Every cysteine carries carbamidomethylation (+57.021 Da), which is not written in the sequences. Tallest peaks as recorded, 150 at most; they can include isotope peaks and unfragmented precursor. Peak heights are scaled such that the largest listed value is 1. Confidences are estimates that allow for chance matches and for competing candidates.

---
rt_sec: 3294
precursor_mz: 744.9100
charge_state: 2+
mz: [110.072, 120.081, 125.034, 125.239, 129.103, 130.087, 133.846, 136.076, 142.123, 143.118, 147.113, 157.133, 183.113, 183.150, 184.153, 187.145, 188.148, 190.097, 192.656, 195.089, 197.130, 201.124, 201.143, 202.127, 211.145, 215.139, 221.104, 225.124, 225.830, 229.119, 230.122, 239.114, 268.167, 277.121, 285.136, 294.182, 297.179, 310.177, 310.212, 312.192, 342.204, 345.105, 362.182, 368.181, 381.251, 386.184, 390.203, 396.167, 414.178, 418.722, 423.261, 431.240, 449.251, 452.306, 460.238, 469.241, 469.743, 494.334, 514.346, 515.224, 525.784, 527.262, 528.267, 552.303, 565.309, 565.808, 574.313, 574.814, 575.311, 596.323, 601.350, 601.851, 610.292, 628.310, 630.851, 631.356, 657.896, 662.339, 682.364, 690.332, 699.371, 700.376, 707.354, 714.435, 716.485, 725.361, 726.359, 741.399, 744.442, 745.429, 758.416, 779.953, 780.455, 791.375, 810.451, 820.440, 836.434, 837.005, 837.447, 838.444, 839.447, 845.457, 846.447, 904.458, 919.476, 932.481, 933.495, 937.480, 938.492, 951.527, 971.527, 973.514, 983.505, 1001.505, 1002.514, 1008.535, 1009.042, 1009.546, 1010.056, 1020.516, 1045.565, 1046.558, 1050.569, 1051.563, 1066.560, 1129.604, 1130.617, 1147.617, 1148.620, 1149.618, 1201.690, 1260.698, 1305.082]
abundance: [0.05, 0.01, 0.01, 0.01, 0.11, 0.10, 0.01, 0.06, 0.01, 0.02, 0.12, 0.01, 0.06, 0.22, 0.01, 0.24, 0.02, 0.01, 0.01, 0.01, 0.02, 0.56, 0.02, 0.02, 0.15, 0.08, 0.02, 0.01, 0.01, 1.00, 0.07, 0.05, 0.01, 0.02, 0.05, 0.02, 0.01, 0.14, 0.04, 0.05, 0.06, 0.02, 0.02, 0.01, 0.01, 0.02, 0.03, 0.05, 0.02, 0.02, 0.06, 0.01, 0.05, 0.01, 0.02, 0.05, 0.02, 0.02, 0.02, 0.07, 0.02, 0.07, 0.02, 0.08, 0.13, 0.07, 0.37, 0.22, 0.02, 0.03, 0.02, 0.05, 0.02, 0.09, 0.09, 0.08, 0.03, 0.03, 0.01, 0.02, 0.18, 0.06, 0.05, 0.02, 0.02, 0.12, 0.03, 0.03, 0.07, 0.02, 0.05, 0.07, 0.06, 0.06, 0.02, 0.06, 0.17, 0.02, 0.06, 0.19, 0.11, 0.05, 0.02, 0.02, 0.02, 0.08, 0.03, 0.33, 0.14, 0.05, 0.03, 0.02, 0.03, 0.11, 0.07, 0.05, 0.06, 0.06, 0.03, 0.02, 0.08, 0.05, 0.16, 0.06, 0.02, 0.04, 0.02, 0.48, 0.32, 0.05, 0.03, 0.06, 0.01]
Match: VELPLTHFELYK (prob. 0.99)
Precursor error: +2.0 ppm
Backbone bonds with an ion: 10 of 11
Neutral mass: 1487.805 Da
Stretches of unproven order: V1-E2
Fragment assignments:
110.072: Imm-H
120.081: Imm-F
129.103: y1-H2O
130.087: y1-NH3
136.076: Imm-Y
147.113: y1
183.150: internal LP-CO
184.153: internal LP-CO isotope
187.145: internal LT-CO
188.148: internal LT-CO isotope
197.130: internal LT-H2O
201.124: a2
202.127: a2 isotope
211.145: internal LP
215.139: internal LT
221.104: internal TH-H2O
229.119: b2
230.122: b2 isotope
239.114: internal TH
277.121: internal FE
285.136: internal HF
294.182: internal PLT-H2O
310.177: y2
312.192: internal PLT
342.204: b3
386.184: internal THF
390.203: internal FEL
396.167: internal HFE-H2O
414.178: internal HFE
418.722: y6++
423.261: y3
449.251: internal PLTH
460.238: y7-H2O++
469.241: y7++
469.743: y7++ isotope
515.224: internal THFE
525.784: y8++
527.262: internal HFEL
528.267: internal HFEL isotope
552.303: y4
565.309: y9-H2O++
565.808: y9-H2O++ isotope
574.313: y9++
574.814: y9++ isotope
575.311: y9++ 2nd isotope
596.323: internal PLTHF
630.851: y10++
631.356: y10++ isotope
699.371: y5
700.376: y5 isotope
725.361: internal PLTHFE
726.359: internal PLTHFE isotope
836.434: y6
919.476: y7-H2O
937.480: y7
1050.569: y8
1051.563: y8 isotope
1066.560: b9
1129.604: y9-H2O
1147.617: y9
1148.620: y9 isotope
1149.618: y9 2nd isotope
1260.698: y10

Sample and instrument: The sample was taken from Homo sapiens. These are HCD spectra.